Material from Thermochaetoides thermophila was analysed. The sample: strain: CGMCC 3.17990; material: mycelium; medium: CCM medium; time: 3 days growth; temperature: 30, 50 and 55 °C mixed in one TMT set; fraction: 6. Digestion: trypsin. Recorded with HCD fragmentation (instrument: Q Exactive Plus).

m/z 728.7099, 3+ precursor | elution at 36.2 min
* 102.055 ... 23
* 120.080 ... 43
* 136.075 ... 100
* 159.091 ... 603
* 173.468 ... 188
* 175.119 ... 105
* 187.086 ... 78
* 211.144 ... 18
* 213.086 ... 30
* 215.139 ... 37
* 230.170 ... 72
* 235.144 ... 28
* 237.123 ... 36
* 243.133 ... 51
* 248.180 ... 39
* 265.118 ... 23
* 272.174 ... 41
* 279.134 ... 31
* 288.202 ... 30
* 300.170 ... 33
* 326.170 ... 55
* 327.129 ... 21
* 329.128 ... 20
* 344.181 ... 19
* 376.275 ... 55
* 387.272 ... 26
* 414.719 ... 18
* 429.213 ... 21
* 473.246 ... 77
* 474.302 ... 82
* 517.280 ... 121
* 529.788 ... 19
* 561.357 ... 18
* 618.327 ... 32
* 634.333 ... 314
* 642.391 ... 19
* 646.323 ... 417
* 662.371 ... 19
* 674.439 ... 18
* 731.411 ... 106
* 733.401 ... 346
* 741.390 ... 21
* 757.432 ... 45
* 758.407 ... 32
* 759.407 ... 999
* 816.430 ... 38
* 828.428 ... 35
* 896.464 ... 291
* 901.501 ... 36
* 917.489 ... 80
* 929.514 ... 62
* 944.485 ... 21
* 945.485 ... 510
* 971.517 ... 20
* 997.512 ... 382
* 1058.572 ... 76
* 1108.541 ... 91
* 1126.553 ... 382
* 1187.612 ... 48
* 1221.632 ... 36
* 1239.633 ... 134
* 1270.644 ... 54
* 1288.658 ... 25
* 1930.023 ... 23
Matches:
1. (tmt)-ATDELWLETYVC(cam)SVLR (confidence 99%)
Chemical formula: C95[13C]4H155N22[15N]O30S | Precursor error: -2.6 ppm | Matched intensity: 85% | Cleavages seen: 13 of 15 | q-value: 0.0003 | Protein match: Bud site selection protein (CTHT_0035890, G0S724) | Taxon: Chaetomium thermophilum | Order not shown by the fragments: A1-D3
Peak assignments:
175.119	y1
288.202	y2
387.272	y3
474.302	y4
634.333	y5
733.401	y6
896.464	y7
997.512	y8
1126.553	y9
1239.633	y10
517.280	b3
646.323	b4
759.407	b5
945.485	b6
1058.572	b7
1187.612	b8
1288.658	b9
1108.541	y9-H2O
1221.632	y10-H2O
741.390	b5-H2O
1270.644	b9-H2O
618.327	a4
731.411	a5
917.489	a6
215.139	internal EL-CO
237.123	internal TY-CO
243.133	internal EL
265.118	internal TY
272.174	internal LW-CO
300.170	internal LW
326.170	internal LET-H2O
344.181	internal LET
429.213	internal ELW
102.055	Imm-E
136.075	Imm-Y
159.091	Imm-W
230.170	cleaved tag